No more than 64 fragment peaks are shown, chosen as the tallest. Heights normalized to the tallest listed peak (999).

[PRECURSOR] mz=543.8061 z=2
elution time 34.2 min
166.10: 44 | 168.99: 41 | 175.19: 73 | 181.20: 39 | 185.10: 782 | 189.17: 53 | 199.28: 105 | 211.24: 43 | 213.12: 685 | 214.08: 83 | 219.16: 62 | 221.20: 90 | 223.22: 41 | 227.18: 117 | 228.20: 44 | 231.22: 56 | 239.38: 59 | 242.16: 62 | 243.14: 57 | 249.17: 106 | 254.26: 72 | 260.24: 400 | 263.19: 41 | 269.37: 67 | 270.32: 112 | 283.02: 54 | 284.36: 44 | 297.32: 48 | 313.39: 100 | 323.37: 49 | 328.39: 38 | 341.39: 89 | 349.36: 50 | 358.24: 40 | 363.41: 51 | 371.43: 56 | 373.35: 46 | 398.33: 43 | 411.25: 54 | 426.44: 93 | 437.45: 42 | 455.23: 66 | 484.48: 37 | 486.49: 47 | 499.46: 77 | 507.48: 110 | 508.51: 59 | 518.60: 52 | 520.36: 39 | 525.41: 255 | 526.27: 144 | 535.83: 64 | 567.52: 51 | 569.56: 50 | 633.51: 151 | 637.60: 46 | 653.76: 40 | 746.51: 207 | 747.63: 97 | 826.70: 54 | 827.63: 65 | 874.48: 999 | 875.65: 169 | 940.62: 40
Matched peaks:
ion	m/z
y2 +IK	260.24
y5 +DEE	633.51
y6 +I	746.51
y8 +GA	874.48
b2 +LV	213.12
b3 +G	270.32
b4 +A	341.39
b6 +ID	569.56
b8 +EE	827.63
b9 +I	940.62
y3-H2O	371.43
b4-H2O	323.37
a2	185.10
a4	313.39
a5	426.44
y6 iso1	747.63
y8 iso1	875.65
Call: LVGAIDEEIK
Confidence: 0.99
Mods: none; Elemental formula: C48H83N11O17; Calculated monoisotopic mass: 1085.5968 Da; Matched intensity: 58%; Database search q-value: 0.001; Source protein: Selenoprotein V (Selenov, A0ACD6B597); Protein positions: 317-326; Measured neutral mass: 1085.598 Da

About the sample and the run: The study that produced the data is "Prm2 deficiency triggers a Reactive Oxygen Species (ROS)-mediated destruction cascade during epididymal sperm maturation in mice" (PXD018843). Derived from Mus musculus. The study asks how loss of protamine 2 causes secondary sperm defects in mice. Epididymal sperm proteomes of Prm2-deficient, heterozygous and wild-type males were compared by label-free quantitative proteomics. Protease: trypsin. Spectra were acquired by CID fragmentation; the instrument was LTQ Orbitrap Elite. Fragment masses are of low resolution, good to about 0.5 m/z.